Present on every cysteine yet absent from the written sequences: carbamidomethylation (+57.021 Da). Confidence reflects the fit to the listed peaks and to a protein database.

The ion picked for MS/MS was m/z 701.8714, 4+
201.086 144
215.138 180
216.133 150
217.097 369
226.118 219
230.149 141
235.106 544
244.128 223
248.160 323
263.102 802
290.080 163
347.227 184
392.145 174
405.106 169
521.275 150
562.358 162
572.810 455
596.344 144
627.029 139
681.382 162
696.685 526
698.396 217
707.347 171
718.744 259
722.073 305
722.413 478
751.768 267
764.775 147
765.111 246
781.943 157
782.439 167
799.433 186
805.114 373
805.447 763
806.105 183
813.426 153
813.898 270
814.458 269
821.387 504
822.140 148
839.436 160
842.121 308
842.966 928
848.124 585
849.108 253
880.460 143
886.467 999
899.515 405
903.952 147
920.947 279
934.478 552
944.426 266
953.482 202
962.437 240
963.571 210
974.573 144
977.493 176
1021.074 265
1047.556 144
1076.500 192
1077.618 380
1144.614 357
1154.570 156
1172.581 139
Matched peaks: 216.133 SK internal, 230.149 y(2)-H2O, 235.106 a(2), 244.128 DK internal, 248.160 y(2), 263.102 b(2), 290.080 EC internal, 347.227 y(3), 392.145 b(3), 405.106 DEC internal, 562.358 y(5), 718.744 y(19)^3, 751.768 y(20)^3, 805.114 y(21)^3, 805.447 y(14)-H2O^2, 814.458 y(14)^2, 842.966 y(15)^2, 848.124 y(22)^3, 886.467 y(23)^3, 899.515 y(16)^2, 963.571 y(17)^2, 974.573 y(9), 1021.074 y(18)^2, 1077.618 y(19)^2
ID: FDECVLDKLGWVRPDLGELSKVTK (firm)
Mass error: -0.5 ppm
Explained intensity: 48%
Bonds covered: 14 of 23
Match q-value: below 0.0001
Observed mass: 2803.456 Da
Probable co-eluting peptide: EAVEKEFEPLLNWMKDK (3+, m/z 702.69): 201.086 b(2), 521.275 y(4), 707.347 y(5), 934.478 y(7), 962.437 b(8), 1047.556 y(8), 1144.614 y(9), 1172.581 b(10)

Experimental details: Species listed for the study: Homo sapiens and Mus musculus. The proteins were cleaved with trypsin. What were the spectra measured on? Q Exactive.